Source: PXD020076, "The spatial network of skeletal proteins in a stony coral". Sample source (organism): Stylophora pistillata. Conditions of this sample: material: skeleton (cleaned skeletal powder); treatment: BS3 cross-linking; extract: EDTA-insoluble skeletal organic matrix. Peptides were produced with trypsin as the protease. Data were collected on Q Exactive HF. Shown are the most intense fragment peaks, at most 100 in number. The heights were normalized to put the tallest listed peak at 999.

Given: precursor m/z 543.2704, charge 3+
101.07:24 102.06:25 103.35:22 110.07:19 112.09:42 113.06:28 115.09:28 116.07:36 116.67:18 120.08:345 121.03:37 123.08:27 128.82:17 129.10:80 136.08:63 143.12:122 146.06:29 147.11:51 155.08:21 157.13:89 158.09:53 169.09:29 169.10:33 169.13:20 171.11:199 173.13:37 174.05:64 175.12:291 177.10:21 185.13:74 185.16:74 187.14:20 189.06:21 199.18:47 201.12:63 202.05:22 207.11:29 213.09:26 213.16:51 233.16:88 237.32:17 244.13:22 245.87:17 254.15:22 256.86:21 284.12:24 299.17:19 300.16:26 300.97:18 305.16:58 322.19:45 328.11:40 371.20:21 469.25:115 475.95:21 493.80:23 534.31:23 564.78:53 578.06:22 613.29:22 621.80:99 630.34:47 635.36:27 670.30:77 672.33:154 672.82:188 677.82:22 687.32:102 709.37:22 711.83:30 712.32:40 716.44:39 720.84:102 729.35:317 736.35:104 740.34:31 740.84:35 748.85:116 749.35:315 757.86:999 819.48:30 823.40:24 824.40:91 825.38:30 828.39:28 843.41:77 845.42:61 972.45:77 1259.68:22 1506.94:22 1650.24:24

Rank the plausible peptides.
LGNTNREGVW(+31.99)FFR (prob. 90%)

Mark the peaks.
102.06 E immonium, 112.09 R-17 immonium, 120.08 F immonium, 143.12 a2, 158.09 y1-17, 171.11 b2, 175.12 y1, 305.16 y2-17, 322.19 y2, 469.25 y3, 564.78 y8^2+, 613.29 y9-17^2+, 621.80 y9^2+, 670.30 y4-17, 672.33 y10^2+, 672.82 y10^2+ iso1, 687.32 y4, 720.84 y11-17^2+, 729.35 y11^2+, 748.85 y12-18^2+, 749.35 y12-17^2+, 757.86 y12^2+, 824.40 b8-18, 825.38 b8-17, 843.41 y6, 972.45 y7

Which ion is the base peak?
It is y12^2+ at m/z 757.86: the last 12 residues (GNTNREGVWFFR), charge 2+.